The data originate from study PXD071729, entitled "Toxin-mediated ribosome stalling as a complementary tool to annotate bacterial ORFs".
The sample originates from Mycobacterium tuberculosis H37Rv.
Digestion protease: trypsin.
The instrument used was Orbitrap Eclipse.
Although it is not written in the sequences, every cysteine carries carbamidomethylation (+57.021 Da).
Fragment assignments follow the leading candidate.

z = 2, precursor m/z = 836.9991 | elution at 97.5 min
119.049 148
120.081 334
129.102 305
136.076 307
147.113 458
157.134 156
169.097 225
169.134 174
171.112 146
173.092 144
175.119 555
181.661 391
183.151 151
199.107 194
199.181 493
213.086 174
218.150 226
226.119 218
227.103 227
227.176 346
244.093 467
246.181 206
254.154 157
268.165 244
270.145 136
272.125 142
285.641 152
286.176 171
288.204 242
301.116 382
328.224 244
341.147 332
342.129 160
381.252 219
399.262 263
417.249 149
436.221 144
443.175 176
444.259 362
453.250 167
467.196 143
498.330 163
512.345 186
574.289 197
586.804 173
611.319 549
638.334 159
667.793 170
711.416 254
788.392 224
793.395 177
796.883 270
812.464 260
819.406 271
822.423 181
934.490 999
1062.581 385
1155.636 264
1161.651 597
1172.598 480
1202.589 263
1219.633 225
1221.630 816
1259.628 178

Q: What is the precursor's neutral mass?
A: It is 1671.984 Da, since (m/z − 1.00728) × 2 gives that value.

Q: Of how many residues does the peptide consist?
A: 15 residues in total.

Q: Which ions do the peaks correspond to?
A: 147.113 = y1 +K | 246.181 = y2 +V | 934.490 = y8 | 1062.581 = y9 +K | 1161.651 = y10 +V | 227.176 = b2 +LI | 328.224 = b3 +T | 399.262 = b4 +A | 512.345 = b5 +I | 129.102 = y1-H2O | 381.252 = b4-H2O | 199.181 = a2 | 268.165 = int(ITA-H2O) | 286.176 = int(ITA) | 574.289 = int(PFTLD) | 120.081 = Imm-F

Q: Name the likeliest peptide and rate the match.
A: LITAIVKPFTLDDVK (99%)

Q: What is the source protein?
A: Nitrogen regulatory protein P-II (glnB, P9WN31), residues 3 to 17.

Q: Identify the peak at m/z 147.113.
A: The ion at m/z 147.113 is y1, corresponding to the last residue (K), charge 1+.

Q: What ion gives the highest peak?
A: m/z 934.490 is assigned as y8, that is, the last 8 residues (PFTLDDVK), charge 1+.